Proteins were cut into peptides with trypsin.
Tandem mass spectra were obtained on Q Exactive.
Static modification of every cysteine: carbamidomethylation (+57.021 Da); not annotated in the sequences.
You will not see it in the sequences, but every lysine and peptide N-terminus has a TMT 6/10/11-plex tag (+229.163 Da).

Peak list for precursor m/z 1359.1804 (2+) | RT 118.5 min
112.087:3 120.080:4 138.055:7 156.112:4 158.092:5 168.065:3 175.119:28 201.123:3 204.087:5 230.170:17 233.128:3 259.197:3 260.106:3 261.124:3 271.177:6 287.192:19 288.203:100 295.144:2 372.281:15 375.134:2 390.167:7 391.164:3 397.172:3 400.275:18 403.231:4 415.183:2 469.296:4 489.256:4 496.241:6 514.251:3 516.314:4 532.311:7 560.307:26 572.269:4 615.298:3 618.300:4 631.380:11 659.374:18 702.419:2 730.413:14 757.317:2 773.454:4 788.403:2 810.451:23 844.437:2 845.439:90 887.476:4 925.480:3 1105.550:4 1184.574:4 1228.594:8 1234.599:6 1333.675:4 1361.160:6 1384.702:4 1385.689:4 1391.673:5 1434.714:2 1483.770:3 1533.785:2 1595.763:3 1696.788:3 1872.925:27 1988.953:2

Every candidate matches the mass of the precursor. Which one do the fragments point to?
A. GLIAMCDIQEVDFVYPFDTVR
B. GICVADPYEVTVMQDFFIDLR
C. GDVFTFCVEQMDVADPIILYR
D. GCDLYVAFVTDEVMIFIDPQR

The answer is B, GICVADPYEVTVMQDFFIDLR. Matched b and y ions by option: 3 for A, 21 for B, 2 for C and 2 for D.

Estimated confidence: 0.99
Marked peaks:
  175.119 y1 +R
  288.203 y2 +L
  403.231 y3 +D
  516.314 y4 +I
  810.451 y6 +FF
  925.480 y7 +D
  1184.574 y9 +MQ
  1384.702 y11 +TV
  1483.770 y12 +V
  1872.925 y15 +PYE
  287.192 b1 +G
  400.275 b2 +I
  560.307 b3 +C
  659.374 b4 +V
  730.413 b5 +A
  845.439 b6 +D
  1105.550 b8 +PY
  1234.599 b9 +E
  1333.675 b10 +V
  1434.714 b11 +T
  1533.785 b12 +V
  158.092 y1-NH3
  271.177 y2-NH3
  259.197 a1
  372.281 a2
  532.311 a3
  631.380 a4
  702.419 a5
  201.123 internal-VT
  233.128 internal-PY-CO
  260.106 internal-CV
  261.124 internal-PY
  295.144 internal-FF
  375.134 internal-MQD
  390.167 internal-PYE
  391.164 internal-QDF
  112.087 imm. R-NH3
  120.080 imm. F
  230.170 tag ion